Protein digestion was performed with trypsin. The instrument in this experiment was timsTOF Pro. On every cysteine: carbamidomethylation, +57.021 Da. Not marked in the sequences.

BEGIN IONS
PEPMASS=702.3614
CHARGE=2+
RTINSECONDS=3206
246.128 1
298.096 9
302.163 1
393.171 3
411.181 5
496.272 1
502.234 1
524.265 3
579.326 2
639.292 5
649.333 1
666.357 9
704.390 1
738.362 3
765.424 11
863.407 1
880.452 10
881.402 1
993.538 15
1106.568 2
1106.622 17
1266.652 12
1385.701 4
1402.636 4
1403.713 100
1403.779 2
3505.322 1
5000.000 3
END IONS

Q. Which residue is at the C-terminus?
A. Arginine, written R.

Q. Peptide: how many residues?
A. 12 residues.

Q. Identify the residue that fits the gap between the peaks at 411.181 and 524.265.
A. The separation is 113.084, consistent with leucine or isoleucine (L/I) at residue mass 113.084.

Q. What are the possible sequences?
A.
#1 HCILDVSGYAIR	0.99

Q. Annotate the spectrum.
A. [(298.096, "b_2+"), (393.171, "b_3-H2O+"), (411.181, "b_3+"), (496.272, "a_4+"), (502.234, "CILD internal"), (524.265, "b_4+"), (579.326, "y_5+"), (639.292, "b_5+"), (649.333, "y_6-NH3+"), (666.357, "y_6+"), (738.362, "b_6+"), (765.424, "y_7+"), (880.452, "y_8+"), (993.538, "y_9+"), (1106.622, "y_10+"), (1266.652, "y_11+"), (1403.713, "p+")]

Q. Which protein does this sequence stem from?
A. Uncharacterized protein (EDS130_LOCUS21721, A0A814RH87, Adineta ricciae), residues 738 to 749 (not unique: other genes encoding it, 1).

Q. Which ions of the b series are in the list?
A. b2, b3, b4, b5 and b6.